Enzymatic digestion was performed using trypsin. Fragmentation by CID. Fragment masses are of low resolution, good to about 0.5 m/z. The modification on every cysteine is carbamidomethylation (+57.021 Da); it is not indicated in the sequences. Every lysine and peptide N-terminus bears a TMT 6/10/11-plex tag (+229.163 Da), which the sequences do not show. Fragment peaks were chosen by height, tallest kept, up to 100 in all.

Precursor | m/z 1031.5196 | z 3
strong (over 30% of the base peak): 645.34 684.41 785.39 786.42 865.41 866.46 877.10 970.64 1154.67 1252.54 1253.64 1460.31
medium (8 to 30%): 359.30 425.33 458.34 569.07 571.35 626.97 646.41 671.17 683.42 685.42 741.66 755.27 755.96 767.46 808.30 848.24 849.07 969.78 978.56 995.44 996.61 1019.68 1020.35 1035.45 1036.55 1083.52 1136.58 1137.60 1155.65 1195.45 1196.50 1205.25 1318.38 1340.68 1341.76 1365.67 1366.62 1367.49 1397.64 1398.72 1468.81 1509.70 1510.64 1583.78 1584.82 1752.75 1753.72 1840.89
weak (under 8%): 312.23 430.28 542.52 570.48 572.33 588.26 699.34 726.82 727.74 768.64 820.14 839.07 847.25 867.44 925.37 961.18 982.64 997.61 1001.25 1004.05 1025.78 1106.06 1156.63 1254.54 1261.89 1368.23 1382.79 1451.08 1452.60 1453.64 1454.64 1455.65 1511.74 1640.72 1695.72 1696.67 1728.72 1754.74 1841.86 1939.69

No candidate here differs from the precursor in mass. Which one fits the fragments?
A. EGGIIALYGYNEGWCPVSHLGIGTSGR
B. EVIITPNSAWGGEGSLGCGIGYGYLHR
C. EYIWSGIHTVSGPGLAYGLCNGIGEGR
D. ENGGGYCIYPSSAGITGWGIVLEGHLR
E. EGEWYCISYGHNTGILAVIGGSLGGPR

(B)

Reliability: 0.99
Ion assignments: 312.23: y2+; 359.30: b1+; 425.33: y3+; 430.28: a2+; 458.34: b2+; 571.35: b3+; 572.33: b3+ isotope; 588.26: y4+; 626.97: y11++; 645.34: y5+; 646.41: y5+ isotope; 683.42: y12++; 684.41: b4+; 685.42: b4+ isotope; 726.82: y13++; 755.27: y14++; 767.46: b5-H2O+; 768.64: b5-H2O+ isotope; 785.39: b5+; 786.42: b5+ isotope; 808.30: y6+; 820.14: y15++; 865.41: y7+; 866.46: y7+ isotope; 877.10: y17++; 969.78: y18++; 978.56: y8+ or b7-H2O+; 1035.45: y9+; 1036.55: y9+ isotope; 1083.52: b8+; 1136.58: b9-H2O+; 1154.67: b9+ or y22++; 1195.45: y10+; 1205.25: y23++; 1252.54: y11+; 1253.64: y11+ isotope; 1318.38: y25++; 1340.68: b10+; 1341.76: b10+ isotope; 1365.67: y12+; 1366.62: y12+ isotope; 1367.49: y26++; 1397.64: b11+; 1398.72: b11+ isotope; 1452.60: y13+; 1453.64: y13+ isotope; 1509.70: y14+; 1510.64: y14+ isotope; 1583.78: b13+; 1584.82: b13+ isotope; 1640.72: b14+; 1695.72: y16+; 1696.67: y16+ isotope; 1752.75: y17+; 1753.72: y17+ isotope; 1840.89: b16+; 1841.86: b16+ isotope